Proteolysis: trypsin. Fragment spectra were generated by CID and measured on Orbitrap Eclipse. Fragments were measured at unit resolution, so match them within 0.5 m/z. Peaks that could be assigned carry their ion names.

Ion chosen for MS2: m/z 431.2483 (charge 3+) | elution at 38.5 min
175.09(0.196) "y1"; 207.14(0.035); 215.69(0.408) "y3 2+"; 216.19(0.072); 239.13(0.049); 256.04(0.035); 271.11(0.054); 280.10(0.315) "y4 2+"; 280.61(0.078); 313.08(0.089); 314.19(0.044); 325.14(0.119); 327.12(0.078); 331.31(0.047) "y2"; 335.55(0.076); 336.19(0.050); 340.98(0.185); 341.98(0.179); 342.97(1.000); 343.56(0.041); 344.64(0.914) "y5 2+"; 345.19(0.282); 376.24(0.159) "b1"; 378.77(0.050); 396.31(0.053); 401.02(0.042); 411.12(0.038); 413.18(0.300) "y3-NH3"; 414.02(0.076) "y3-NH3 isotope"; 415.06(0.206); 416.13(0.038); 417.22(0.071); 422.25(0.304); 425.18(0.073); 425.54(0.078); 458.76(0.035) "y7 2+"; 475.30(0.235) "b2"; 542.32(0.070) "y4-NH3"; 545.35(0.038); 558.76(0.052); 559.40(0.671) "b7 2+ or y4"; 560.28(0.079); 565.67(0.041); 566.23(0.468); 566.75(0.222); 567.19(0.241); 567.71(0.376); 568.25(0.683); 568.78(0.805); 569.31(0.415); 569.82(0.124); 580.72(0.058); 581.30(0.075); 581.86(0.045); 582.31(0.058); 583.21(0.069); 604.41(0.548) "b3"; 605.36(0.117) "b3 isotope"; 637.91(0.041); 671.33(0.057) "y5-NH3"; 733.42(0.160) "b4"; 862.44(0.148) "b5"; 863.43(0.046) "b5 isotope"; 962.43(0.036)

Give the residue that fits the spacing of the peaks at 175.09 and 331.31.
The spacing comes out at 156.22. That corresponds to arginine (R), residue mass 156.10.

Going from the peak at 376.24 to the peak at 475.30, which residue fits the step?
The gap comes to 99.06. The residue that fits is valine (V), residue mass 99.07.

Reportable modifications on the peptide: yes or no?
Yes, namely a TMTpro tag on the N-terminus.

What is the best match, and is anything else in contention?
[TMTpro]-AVEEEVRR
Match probability: 99%
Lower-ranked matches: none

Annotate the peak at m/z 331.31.
The annotation at m/z 331.31 is y2, which stands for the last 2 residues (RR), charge 1+.

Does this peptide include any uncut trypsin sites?
The sequence shows 1: after R7.

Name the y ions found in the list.
y1, y2, y3, y4, y5 and y7.

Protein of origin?
AAA+ ATPase domain-containing protein (KY5_5107c, A0A291QFB1), residues 47 to 54; the same sequence is also encoded elsewhere (other genes: 1).